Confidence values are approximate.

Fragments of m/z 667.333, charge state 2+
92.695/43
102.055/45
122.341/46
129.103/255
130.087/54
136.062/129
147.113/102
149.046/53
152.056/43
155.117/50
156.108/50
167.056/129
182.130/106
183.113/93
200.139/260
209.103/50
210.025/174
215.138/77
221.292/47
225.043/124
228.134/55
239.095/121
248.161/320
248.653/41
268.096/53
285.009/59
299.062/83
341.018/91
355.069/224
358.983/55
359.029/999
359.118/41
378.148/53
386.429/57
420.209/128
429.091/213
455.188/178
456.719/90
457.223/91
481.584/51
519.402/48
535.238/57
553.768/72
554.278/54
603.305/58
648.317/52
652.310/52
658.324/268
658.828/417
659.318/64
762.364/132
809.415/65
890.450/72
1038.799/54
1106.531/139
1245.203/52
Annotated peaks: 147.113 (y1), 248.161 (y2), 420.209 (y4), 535.238 (y5), 648.317 (y6), 762.364 (y7), 890.450 (y8), 1106.531 (y10), 553.768 (y10++), 603.305 (y11++), 228.134 (b2), 129.103 (y1-H2O), 130.087 (y1-NH3), 200.139 (a2), 658.324 (p-H2O++), 658.828 (p-NH3++), 102.055 (Imm-E)
Interpretation: QVSEKNLDGDTK, 0.99
Modifications: none
Calculated mass: 1332.6521 Da
Backbone bonds with an ion: 9 of 11
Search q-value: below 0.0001

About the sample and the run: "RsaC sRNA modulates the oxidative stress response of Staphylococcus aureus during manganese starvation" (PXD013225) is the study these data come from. Sample species: Staphylococcus aureus. Recorded for this sample: material: cytoplasmic proteins; method: label-free nanoLC-MS/MS. The proteins had been digested by trypsin.